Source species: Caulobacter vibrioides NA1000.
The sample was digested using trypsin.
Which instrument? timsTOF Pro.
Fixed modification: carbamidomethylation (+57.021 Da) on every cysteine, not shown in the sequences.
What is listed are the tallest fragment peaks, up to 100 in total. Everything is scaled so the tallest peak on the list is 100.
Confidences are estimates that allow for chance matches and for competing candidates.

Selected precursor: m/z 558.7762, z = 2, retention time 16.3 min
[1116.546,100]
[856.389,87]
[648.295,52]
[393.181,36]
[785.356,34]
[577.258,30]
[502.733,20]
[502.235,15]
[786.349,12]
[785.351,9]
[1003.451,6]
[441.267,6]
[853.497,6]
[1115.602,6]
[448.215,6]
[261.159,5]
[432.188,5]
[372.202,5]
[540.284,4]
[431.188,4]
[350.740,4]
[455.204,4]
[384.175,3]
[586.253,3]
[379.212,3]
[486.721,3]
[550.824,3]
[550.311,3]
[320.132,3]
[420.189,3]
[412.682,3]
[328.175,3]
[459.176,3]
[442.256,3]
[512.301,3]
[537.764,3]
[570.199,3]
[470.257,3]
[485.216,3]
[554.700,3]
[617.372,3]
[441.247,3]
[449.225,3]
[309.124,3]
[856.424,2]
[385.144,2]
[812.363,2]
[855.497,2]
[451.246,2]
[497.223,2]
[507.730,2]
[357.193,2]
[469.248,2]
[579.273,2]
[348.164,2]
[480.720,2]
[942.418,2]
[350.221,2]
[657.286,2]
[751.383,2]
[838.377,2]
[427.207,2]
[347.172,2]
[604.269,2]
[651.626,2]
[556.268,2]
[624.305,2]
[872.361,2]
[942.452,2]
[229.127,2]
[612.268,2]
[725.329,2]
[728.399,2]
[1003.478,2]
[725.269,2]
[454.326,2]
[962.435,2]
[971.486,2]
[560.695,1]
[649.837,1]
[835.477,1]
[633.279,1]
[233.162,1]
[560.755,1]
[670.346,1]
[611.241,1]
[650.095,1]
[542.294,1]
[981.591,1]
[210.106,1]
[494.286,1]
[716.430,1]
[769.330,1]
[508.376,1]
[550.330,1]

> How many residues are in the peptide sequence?
10 residues in total.

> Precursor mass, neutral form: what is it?
Neutral mass = 2 × (m/z − 1.00728) = 1115.538 Da.

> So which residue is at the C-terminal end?
Arginine (R).

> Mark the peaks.
347.172 = y(3), 448.215 = y(4), 577.258 = y(5), 648.295 = y(6), 785.356 = y(7), 393.181 = y(7)^2, 856.389 = y(8), 1003.451 = y(9), 502.235 = y(9)^2, 261.159 = b(2), 469.248 = b(4), 540.284 = b(5), 942.418 = b(9), 431.188 = y(4)-17, 384.175 = y(7)-18^2, 838.377 = y(8)-18, 420.189 = y(8)-17^2, 451.246 = b(4)-18, 233.162 = a(2), 512.301 = a(5), 1116.546 = prec, 427.207 = internal FAHA

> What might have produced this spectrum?
* IFAHAETGDR - firm